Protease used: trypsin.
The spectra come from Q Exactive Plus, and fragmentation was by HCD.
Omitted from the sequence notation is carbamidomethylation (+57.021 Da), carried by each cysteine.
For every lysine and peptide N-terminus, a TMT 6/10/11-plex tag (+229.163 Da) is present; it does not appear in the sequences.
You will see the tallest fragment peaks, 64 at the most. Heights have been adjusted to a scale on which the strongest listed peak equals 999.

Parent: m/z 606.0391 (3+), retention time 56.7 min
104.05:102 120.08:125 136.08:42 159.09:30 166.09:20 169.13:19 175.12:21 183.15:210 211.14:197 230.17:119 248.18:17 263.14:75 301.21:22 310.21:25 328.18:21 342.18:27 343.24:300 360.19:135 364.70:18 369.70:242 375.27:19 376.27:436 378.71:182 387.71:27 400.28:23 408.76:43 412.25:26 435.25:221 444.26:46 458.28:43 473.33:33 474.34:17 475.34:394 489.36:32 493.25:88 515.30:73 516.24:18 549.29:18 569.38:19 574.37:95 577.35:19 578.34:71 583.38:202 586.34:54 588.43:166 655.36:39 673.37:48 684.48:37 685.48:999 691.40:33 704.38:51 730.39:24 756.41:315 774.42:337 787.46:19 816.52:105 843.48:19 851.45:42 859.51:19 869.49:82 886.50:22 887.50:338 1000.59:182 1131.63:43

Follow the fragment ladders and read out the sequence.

With m/z 606.0391 and charge 3+, the precursor has a neutral mass of 1815.095 Da.

y series from the C-terminal end, starting value H2O + H+ (19.018):
y1 376.27: +357.25 = K(+229.16)
y2 475.34: +99.07 = V
y3 588.43: +113.09 = L/I
y4 685.48: +97.05 = P
y5 816.52: +131.04 = M
What is left from the last y ion to MH+: 999.58 = a gap that this step does not resolve

The b ladder begins at 1.007 (a proton) and is read from the N-terminus:
b1 301.21: +300.20 = A with the terminal +229.16
b2 400.28: +99.07 = V
b3 515.30: +115.02 = D
b4 586.34: +71.04 = A
b5 673.37: +87.03 = S
b6 774.42: +101.05 = T
b7 887.50: +113.08 = L/I
b8 1000.59: +113.09 = L/I
b9 1131.63: +131.04 = M

Match: AVDASTLLMPLVK, calculated mass 1815.095 Da. These steps cannot tell L from I.

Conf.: firm, 99%
Matched peaks: 685.48 = y4, 376.27 = y1, 475.34 = y2, 887.50 = b7, 774.42 = b6, 756.41 = b6-18, 343.24 = y4^2, 183.15 = internal-PL-28, 211.14 = internal-PL, 1000.59 = b8, 588.43 = y3, 230.17 = intact tag, 816.52 = y5, 104.05 = imm(M), 869.49 = b7-18, 515.30 = b3, 586.34 = b4, 673.37 = b5, 1131.63 = b9, 408.76 = y5^2, 655.36 = b5-18, 342.18 = internal-LMP, 310.21 = internal-PLV, 400.28 = b2, 301.21 = b1, 859.51 = a7